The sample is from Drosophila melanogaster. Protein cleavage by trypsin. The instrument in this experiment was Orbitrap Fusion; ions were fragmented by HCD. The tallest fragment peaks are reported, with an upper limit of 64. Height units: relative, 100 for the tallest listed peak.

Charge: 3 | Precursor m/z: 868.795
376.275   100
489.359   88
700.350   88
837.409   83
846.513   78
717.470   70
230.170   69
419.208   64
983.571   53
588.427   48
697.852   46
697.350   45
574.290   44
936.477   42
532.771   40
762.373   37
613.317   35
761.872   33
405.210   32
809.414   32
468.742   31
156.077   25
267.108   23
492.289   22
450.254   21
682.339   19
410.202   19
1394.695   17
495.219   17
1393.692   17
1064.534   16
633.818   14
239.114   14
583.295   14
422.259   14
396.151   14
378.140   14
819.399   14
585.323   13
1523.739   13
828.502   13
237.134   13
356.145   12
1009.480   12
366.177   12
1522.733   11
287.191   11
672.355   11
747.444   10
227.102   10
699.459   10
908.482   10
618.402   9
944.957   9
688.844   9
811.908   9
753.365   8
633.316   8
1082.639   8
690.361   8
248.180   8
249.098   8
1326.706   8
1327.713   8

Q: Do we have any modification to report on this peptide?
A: Affirmative: a TMT 6/10/11-plex tag on the N-terminus and a TMT 6/10/11-plex tag on K18.

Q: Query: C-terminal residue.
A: That is lysine (K).

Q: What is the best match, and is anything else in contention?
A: [TMT6plex]-GYYSHVQTLDEVHEEVLK[TMT6plex]
Probability correct: 99%

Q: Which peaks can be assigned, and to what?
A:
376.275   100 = y1
489.359   88 = y2
700.350   88 = b4
837.409   83 = b5
846.513   78 = y5
717.470   70 = y4
230.170   69 = cleaved tag
419.208   64 = b5++
983.571   53 = y6
588.427   48 = y3
697.852   46 = b10++ M+1
697.350   45 = b10++
574.290   44 = b8-H2O++
936.477   42 = b6
532.771   40 = b7++
762.373   37 = b11++ M+1
613.317   35 = b3
761.872   33 = b11++
405.210   32 = unassigned
809.414   32 = a5
468.742   31 = b6++
156.077   25 = unassigned
267.108   23 = internal HE
492.289   22 = y6++
450.254   21 = b2
682.339   19 = b4-H2O
410.202   19 = b5-H2O++
1394.695   17 = b10 M+1
495.219   17 = internal EVHE
1393.692   17 = b10
1064.534   16 = b7
633.818   14 = unassigned
239.114   14 = internal HE-CO
583.295   14 = b8++
422.259   14 = a2
396.151   14 = internal HEE
378.140   14 = internal HEE-H2O
819.399   14 = b5-H2O
585.323   13 = a3
1523.739   13 = b11 M+1
828.502   13 = y5-H2O
237.134   13 = internal HV
356.145   12 = unassigned
1009.480   12 = unassigned
366.177   12 = internal EVH
1522.733   11 = b11
287.191   11 = b1
672.355   11 = a4
747.444   10 = unassigned
227.102   10 = unassigned
699.459   10 = y4-H2O
908.482   10 = a6
618.402   9 = unassigned
944.957   9 = unassigned
688.844   9 = unassigned
811.908   9 = unassigned
753.365   8 = b11-NH3++
633.316   8 = unassigned
1082.639   8 = y7
690.361   8 = unassigned
248.180   8 = unassigned
249.098   8 = internal HE-H2O
1326.706   8 = y9
1327.713   8 = y9 M+1

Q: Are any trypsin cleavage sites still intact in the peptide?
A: Missed cleavages: none.

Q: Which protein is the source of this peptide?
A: Ca[2+] channel Muscle-specific alpha2/delta subunit, isoform A (Ca-Ma2d, Q8IP22), residues 452 to 469.

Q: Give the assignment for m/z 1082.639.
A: The ion observed at m/z 1082.639 is y7. It represents the last 7 residues (VHEEVLK), charge 1+.

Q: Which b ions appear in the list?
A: b1, b2, b3, b4, b5, b6, b7, b8, b10 and b11.